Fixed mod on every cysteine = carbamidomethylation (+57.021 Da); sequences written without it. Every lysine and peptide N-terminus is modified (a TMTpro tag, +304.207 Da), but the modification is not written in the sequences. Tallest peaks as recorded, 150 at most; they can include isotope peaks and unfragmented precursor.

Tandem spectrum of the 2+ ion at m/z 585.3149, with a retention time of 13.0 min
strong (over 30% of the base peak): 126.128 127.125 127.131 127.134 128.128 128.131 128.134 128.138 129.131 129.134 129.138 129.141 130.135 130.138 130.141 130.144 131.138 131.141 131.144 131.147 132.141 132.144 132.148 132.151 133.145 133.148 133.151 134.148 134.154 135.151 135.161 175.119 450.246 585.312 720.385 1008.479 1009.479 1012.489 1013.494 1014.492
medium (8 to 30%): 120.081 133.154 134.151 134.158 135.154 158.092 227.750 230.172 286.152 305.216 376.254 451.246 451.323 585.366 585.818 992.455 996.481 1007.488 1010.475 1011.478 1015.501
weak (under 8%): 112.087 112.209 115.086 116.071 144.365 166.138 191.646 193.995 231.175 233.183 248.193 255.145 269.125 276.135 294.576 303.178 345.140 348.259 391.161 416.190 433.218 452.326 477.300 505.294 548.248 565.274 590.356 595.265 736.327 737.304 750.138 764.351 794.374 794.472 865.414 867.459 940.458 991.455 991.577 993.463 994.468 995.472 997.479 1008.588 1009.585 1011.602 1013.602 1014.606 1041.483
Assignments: reporter ion (131.141) | parent^2 (585.312) | reporter ion (131.147) | reporter ion (128.131) | reporter ion (129.141) | reporter ion (130.144) | y(3) (450.246) | reporter ion (130.135) | reporter ion (130.138) | reporter ion (134.148) | reporter ion (129.134) | reporter ion (132.144) | reporter ion (130.141) | reporter ion (129.131) | reporter ion (127.125) | reporter ion (128.134) | reporter ion (128.128) | y(1) (175.119) | reporter ion (133.145) | reporter ion (133.151) | reporter ion (127.131) | reporter ion (132.141) | reporter ion (134.154) | reporter ion (127.134) | reporter ion (135.151) | reporter ion (132.148) | reporter ion (135.161) | b(4) (720.385) | reporter ion (129.138) | reporter ion (133.148) | reporter ion (128.138) | reporter ion (131.144) | reporter ion (132.151) | reporter ion (126.128) | reporter ion (131.138) | reporter ion (133.154) | reporter ion (134.151) | reporter ion (135.154) | reporter ion (134.158) | imm. F (120.081) | b(1) (376.254) | parent^2 isotope (585.818) | y(3) isotope (451.246) | cleaved tag (305.216) | y(2)-NH3 (286.152) | y(1)-NH3 (158.092) | imm. R-NH3 (112.087) | internal TQD (345.140) | b(2) (477.300) | y(4) (565.274) | y(2) (303.178) | a(1) (348.259) | y(6) (794.374) | internal QDF (391.161) | b(5) (867.459) | y(4)-NH3 (548.248) | y(3)-NH3 (433.218)
Rank 1: ATQDFQR
Chance of being right: 99%
Also possible: none in contention
Modifications: only the fixed ones
Formula: C44[13C]7H81N13[15N]2O16
Mass error: -0.8 ppm
Intensity explained: 77%
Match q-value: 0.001
Protein: SH3 domain-binding protein 5 (SH3BP5, O60239)
Location: 118-124
Precursor neutral mass: 1168.615 Da
Order not shown by the fragments: none

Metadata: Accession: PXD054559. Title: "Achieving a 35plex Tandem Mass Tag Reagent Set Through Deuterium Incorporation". Material from Homo sapiens was analysed. The sample: material: cells. Digestion was done with trypsin. Peptides were fragmented with HCD.